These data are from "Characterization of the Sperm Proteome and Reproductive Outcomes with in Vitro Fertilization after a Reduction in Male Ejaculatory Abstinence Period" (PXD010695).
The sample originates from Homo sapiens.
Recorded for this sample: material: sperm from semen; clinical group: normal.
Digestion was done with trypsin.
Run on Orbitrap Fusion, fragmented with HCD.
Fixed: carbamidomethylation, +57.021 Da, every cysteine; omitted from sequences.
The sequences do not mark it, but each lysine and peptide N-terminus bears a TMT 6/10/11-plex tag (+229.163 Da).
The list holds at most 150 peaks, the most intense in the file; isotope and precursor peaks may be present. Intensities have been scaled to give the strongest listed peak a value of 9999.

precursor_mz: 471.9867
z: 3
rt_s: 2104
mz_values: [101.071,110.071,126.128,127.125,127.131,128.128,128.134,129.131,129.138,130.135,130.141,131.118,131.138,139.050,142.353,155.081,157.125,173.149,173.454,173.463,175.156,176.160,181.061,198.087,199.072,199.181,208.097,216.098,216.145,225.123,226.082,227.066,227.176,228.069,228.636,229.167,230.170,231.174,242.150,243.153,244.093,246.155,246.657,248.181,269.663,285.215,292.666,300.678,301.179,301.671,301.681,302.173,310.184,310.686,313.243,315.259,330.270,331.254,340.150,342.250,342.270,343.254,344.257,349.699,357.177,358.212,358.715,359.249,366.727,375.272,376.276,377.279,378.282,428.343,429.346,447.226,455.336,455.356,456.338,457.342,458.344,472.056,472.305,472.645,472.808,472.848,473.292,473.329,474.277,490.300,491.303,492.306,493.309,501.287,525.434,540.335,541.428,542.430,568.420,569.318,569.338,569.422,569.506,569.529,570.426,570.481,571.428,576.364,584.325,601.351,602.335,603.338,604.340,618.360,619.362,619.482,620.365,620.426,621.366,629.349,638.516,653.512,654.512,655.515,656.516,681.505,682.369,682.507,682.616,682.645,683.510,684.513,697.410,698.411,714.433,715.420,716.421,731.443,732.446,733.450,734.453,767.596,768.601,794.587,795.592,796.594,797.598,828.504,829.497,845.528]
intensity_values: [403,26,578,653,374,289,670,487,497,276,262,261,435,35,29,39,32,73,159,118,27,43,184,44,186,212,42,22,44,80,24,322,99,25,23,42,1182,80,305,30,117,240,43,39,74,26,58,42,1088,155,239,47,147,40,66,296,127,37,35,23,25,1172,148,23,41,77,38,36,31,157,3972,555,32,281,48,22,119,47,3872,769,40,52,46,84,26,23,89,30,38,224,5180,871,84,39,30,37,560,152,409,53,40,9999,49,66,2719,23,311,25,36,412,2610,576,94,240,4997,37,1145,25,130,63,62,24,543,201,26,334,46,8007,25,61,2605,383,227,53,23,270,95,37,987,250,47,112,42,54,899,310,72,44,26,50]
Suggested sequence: LLLLLQDK
Confidence: very strong
Other contenders: n/a
Monoisotopic mass: 1412.9372 Da | Precursor mass error: +0.7 ppm | Share of listed intensity explained: 92% | Bond coverage: 7 of 7 | Measured neutral mass: 1412.938 Da | Order taken from the database: none
Assigned peaks: y1 376.276; y2 491.303; y2^2 246.155; y3 619.362; y3^2 310.184; y4 732.446; y4^2 366.727; y5 845.528; b1 343.254; b2 456.338; b3 569.422; b4 682.507; b5 795.592; y1-NH3 359.249; y2-H2O 473.292; y2-NH3 474.277; y3-H2O 601.351; y3-NH3 602.335; y3-H2O^2 301.179; y3-NH3^2 301.671; y4-H2O 714.433; y4-NH3 715.420; y4-NH3^2 358.212; y5-NH3 828.504; a1 315.259; a2 428.343; a3 541.428; a4 654.512; a5 767.596; internal LL-CO 199.181; internal QD-CO 216.098; internal LL 227.176; internal LQ 242.150; internal QD 244.093; internal LQD 357.177; Imm-Q 101.071; whole tag 230.170; tag reporter 126.128; tag reporter 127.125; tag reporter 127.131; tag reporter 128.128; tag reporter 128.134; tag reporter 129.131; tag reporter 129.138; tag reporter 130.135; tag reporter 130.141; tag reporter 131.138; whole tag 13C 231.174; internal LQ 13C 243.153; y2^2 13C 246.657; y3-H2O^2 13C 301.681; y3-NH3^2 13C 302.173; y3^2 13C 310.686; b1 13C 344.257; y4-NH3^2 13C 358.715; y1 13C 377.279; y1 13C2 378.282; a2 13C 429.346; b2 13C 457.342; b2 13C2 458.344; y2 13C 492.306; y2 13C2 493.309; a3 13C 542.430; b3 13C 570.426; b3 13C2 571.428; y3-NH3 13C 603.338; y3-NH3 13C2 604.340; y3 13C 620.365; y3 13C2 621.366; a4 13C 655.515; a4 13C2 656.516; b4 13C 683.510; b4 13C2 684.513; y4-NH3 13C 716.421; y4 13C 733.450; y4 13C2 734.453; a5 13C 768.601; b5 13C 796.594; b5 13C2 797.598